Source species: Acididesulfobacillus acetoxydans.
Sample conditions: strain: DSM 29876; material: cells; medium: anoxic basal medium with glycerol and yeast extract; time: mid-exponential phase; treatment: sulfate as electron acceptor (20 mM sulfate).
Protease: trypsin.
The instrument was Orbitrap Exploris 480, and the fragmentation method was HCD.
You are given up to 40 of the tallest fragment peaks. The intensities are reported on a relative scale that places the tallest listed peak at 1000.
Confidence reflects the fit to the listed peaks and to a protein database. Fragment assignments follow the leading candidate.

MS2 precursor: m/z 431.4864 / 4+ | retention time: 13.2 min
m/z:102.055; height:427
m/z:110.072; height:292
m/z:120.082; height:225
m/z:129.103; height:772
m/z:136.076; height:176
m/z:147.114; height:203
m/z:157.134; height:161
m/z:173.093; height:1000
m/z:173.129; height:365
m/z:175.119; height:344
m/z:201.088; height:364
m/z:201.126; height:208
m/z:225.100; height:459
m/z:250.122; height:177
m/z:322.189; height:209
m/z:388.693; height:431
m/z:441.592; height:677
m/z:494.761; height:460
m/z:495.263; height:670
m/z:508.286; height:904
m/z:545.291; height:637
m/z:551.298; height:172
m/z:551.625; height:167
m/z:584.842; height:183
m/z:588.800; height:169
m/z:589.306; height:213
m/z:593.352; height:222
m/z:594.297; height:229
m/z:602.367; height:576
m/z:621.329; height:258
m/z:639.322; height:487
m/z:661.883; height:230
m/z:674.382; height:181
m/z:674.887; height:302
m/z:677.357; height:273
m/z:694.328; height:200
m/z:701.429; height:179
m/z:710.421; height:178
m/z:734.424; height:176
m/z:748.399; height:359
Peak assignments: 173.093 = a2, 508.286 = y13^3+, 441.592 = y11^3+, 602.367 = y5, 102.055 = E immonium, 201.088 = b2, 175.119 = y1, 110.072 = H immonium, 661.883 = y11^2+, 593.352 = y10^2+, 584.842 = y10-NH3^2+, 701.429 = y6, 551.298 = y14^3+
Potential peptides:
#1 AEAEHQVEKVGKELR (prob. 99%)
Mods: none
Chemical formula: C73H123N23O25
Calculated monoisotopic mass: 1721.9060 Da
Bonds covered: 7 of 14
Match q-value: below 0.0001
Organism: Acididesulfobacillus acetoxydans
Residues whose order the peaks leave open: A3-E4, Q6-K9, G11-L14